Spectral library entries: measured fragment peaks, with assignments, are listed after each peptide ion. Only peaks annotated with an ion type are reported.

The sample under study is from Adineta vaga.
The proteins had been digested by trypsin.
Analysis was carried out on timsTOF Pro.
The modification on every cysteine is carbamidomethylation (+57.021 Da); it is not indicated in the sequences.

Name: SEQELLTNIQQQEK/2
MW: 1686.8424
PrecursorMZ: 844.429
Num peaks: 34
276.155 2 y2+
345.142 3 b3+
371.196 2 internal QEL
387.189 2 y3-NH3+
404.214 3 y3+
474.185 8 b4+
532.275 4 y4+
559.273 4 a5+
569.258 3 b5-H2O+
587.267 11 b5+
643.306 3 y5-NH3+
660.330 9 y5+
682.344 4 b6-H2O+
700.353 8 b6+
727.385 2 y12-H2O++
736.396 1 y12++
736.894 2 y12++ M+1
773.420 5 y6+
783.389 2 b7-H2O+
784.370 3 b7-NH3+
801.399 3 b7+
887.458 8 y7+
897.425 2 b8-H2O+
970.487 2 y8-H2O+
988.504 19 y8+
1011.510 1 b9-NH3+
1028.526 4 b9+
1084.567 2 y9-NH3+
1101.589 14 y9+
1214.675 4 y10+
1343.713 5 y11+
1412.688 2 b12+
1453.762 5 y12-H2O+
1687.855 100 p+
Conf.: 0.99

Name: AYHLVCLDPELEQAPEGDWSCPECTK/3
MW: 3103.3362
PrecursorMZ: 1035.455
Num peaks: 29
408.193 3 y3+
584.322 5 b5+
599.788 3 b10++
634.289 26 y5+
656.327 6 b11++
784.875 13 b13++
794.316 11 y6+
881.348 10 y7+
972.459 16 b8+
1067.442 11 y8+
1156.022 5 b20++
1239.485 7 y10+
1368.516 3 y11+
1440.686 20 b12+
1465.571 23 y12+
1536.609 21 y13+
1568.741 25 b13+
1639.782 85 b14+
1664.675 8 y14+
1793.716 6 y15+
1865.871 6 b16+
2037.918 9 b18+
2132.886 9 y18+
2224.002 10 b19+
2247.918 4 y19+
2453.052 6 b21-H2O+
2471.056 17 b21+
2521.020 5 y21+
3104.349 100 p+
Conf.: 0.99

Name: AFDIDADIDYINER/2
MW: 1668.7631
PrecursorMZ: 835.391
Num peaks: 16
334.141 70 b3+
418.207 16 y3+
447.226 13 b4+
531.291 23 y4+
562.252 22 b5+
615.282 11 b6-H2O+
694.357 32 y5+
748.320 30 b7+
809.381 61 y6+
861.405 15 b8+
922.459 36 y7+
1037.490 81 y8+
1108.532 48 y9+
1223.557 100 y10+
1336.644 19 y11+
1451.667 13 y12+
Conf.: 0.99

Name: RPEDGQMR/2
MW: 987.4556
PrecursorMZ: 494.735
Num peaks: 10
491.240 6 y4+
498.230 4 b4+
555.253 2 b5+
606.266 3 y5+
655.319 2 a6+
665.298 1 b6-H2O+
683.311 3 b6+
735.309 2 y6+
832.360 10 y7+
988.464 100 p+
Conf.: 0.99